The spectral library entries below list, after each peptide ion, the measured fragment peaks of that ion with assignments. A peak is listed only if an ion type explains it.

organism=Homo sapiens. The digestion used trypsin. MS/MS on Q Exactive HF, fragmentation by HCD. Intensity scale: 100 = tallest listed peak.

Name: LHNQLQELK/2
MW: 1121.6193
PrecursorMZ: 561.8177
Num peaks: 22
129.102 65 y1-18
130.086 38 y1-17
147.113 95 y1
223.155 45 a2
243.109 37 int. NQ
251.150 100 b2
252.109 23 int. HN
258.108 20 int. QE
260.197 28 y2
356.192 25 int. NQL
365.192 17 b3
371.191 20 int. LQE
371.227 20 y3-18
380.167 20 int. HNQ
493.249 24 b4
499.285 16 y4-18
500.271 12 y4-17
505.275 22 y8(2+)
517.295 19 y4
630.380 16 y5
863.439 17 b7
872.482 45 y7
Estimated probability: 0.99

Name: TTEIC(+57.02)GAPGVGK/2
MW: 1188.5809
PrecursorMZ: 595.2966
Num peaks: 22
129.102 68 y1-18
130.086 64 y1-17
133.043 21 imm C(cam)
147.112 36 y1
155.081 18 int. PG
157.097 21 int. GV
175.107 24 a2
185.092 68 b2-18
186.123 8 y2-18
203.102 23 b2
204.134 34 y2
213.087 13 int. TE-18
218.059 8 int. C(+57.02)G
231.097 10 int. TE
254.150 15 int. PGV
289.096 16 int. C(+57.02)GA
314.134 46 b3-18
332.145 11 b3
360.224 8 y4
457.276 100 y5
585.335 19 y7
745.364 29 y8
Estimated probability: 0.99